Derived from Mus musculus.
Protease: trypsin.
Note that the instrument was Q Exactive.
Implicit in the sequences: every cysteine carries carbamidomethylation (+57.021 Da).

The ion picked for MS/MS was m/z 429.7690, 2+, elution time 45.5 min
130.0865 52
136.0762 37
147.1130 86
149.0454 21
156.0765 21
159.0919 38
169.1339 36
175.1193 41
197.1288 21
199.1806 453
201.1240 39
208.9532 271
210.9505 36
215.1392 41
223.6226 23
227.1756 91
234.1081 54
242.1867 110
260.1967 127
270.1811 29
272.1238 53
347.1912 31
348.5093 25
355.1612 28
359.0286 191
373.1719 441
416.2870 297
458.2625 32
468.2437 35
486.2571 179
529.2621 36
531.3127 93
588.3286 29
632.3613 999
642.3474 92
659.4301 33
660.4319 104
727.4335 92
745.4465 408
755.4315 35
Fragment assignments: 147.1130 -> y1 +K, 260.1967 -> y2 +L, 416.2870 -> y3 +K(+27.99), 531.3127 -> y4 +D, 632.3613 -> y5 +T, 745.4465 -> y6 +L, 227.1756 -> b2 +IL, 130.0865 -> y1-17, 242.1867 -> y2-18, 727.4335 -> y6-18, 199.1806 -> a2, 197.1288 -> internal LT-18, 215.1392 -> internal LT, 270.1811 -> internal K(+27.99)L, 272.1238 -> internal DK(+27.99), 355.1612 -> internal TDK(+27.99)-18, 373.1719 -> internal TDK(+27.99), 486.2571 -> internal LTDK(+27.99)
Hits: {"ILTDK(+27.99)LK": "probable"}
Modified residues: formylation on K5
Monoisotopic mass: 857.5222 Da
Precursor error: +1.4 ppm
Share of listed intensity explained: 74%
Bonds covered: 6 of 6
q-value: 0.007